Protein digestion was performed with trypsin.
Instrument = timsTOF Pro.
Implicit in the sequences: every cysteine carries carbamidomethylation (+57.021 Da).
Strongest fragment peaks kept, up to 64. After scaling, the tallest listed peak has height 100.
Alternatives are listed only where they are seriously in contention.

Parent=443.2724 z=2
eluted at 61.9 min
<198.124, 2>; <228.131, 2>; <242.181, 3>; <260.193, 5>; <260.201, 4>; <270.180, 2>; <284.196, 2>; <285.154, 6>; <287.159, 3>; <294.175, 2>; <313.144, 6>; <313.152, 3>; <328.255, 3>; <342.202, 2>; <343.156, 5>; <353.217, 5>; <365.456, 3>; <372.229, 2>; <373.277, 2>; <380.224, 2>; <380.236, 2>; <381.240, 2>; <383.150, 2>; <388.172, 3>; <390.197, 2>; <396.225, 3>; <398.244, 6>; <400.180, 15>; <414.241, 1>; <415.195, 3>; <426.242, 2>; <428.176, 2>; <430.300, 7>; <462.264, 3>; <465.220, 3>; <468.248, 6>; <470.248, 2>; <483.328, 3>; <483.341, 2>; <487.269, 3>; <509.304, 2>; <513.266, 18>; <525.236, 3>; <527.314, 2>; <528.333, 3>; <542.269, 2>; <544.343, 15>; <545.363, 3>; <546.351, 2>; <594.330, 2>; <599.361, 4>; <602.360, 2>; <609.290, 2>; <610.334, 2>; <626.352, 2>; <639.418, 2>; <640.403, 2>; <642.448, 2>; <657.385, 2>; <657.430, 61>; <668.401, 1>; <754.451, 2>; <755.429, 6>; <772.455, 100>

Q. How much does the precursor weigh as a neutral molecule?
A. 884.530 Da, i.e. (m/z − 1.00728) × 2.

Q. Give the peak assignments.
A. {"y2 +IK": 260.201, "y3 +I": 373.277, "y4 +G": 430.300, "y5 +N": 544.343, "y6 +L": 657.430, "y7 +D": 772.455, "b3 +IDL": 342.202, "b5 +NG": 513.266, "b6 +I": 626.352, "y5-NH3": 527.314, "y6-NH3": 640.403, "y7-H2O": 754.451, "y7-NH3": 755.429, "int(GII)": 284.196, "int(LNG)": 285.154, "int(DLNG)": 400.180}

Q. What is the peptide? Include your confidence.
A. {"IDLNGIIK": "very strong"}

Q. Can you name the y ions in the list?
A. y2, y3, y4, y5, y6 and y7.

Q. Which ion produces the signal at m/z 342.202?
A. m/z 342.202 is b3: the first 3 residues (IDL), charge 1+.

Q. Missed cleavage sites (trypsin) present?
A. No site was missed.

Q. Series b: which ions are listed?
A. b3, b5 and b6.